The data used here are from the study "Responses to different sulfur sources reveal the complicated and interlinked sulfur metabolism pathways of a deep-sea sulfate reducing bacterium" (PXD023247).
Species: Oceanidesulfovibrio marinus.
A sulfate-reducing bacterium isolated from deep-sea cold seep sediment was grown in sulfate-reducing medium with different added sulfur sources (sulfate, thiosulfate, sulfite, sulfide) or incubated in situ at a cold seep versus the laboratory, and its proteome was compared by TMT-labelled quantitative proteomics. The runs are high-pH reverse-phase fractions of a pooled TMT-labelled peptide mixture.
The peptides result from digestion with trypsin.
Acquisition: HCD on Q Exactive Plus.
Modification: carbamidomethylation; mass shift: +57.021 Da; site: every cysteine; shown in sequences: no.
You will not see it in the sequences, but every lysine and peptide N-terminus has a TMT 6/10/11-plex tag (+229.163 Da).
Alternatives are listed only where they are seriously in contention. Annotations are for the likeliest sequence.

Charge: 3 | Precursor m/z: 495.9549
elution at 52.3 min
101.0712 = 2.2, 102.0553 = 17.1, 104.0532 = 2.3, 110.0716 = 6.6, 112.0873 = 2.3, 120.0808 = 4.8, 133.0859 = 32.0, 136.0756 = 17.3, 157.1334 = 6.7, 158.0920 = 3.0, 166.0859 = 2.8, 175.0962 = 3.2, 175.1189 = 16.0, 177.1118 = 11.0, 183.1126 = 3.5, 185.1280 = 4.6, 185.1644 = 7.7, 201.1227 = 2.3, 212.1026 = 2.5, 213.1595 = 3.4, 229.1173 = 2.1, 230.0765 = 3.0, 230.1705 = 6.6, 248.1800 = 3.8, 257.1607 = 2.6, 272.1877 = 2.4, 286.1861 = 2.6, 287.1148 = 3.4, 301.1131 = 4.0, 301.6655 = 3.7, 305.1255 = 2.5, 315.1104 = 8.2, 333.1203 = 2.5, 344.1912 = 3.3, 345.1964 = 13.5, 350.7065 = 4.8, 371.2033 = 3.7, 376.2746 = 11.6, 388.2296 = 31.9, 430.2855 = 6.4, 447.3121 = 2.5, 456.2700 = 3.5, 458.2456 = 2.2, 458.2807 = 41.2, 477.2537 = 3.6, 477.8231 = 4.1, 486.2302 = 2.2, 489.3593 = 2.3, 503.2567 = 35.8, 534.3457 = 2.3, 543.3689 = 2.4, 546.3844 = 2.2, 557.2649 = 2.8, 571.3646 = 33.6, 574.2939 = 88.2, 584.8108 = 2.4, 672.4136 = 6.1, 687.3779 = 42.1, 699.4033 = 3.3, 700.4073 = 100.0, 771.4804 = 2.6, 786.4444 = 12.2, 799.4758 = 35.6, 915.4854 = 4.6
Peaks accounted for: 175.1189: y1; 388.2296: y3; 503.2567: y4; 574.2939: y5; 687.3779: y6; 344.1912: y6++; 786.4444: y7; 915.4854: y8; 458.2456: y8++; 345.1964: b1; 458.2807: b2; 571.3646: b3; 700.4073: b4; 799.4758: b5; 158.0920: y1-NH3; 257.1607: y2-NH3; 371.2033: y3-NH3; 486.2302: y4-NH3; 557.2649: y5-NH3; 430.2855: a2; 543.3689: a3; 672.4136: a4; 771.4804: a5; 157.1334: int. LA-CO; 185.1280: int. LA; 185.1644: int. VL-CO; 201.1227: int. EV-CO; 213.1595: int. VL; 229.1173: int. EV; 230.0765: int. DN; 301.1131: int. ADN; 102.0553: E immonium; 112.0873: R-NH3 immonium; 230.1705: whole tag
Rank 1: DIIEVLADNVR (99%)
Calculated monoisotopic mass: 1484.8401 Da
Precursor mass error: +1.8 ppm
Intensity explained: 78%
Bonds covered: 9 of 10
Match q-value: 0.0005
Neutral mass: 1484.843 Da
Residues the ladder does not order: N9-V10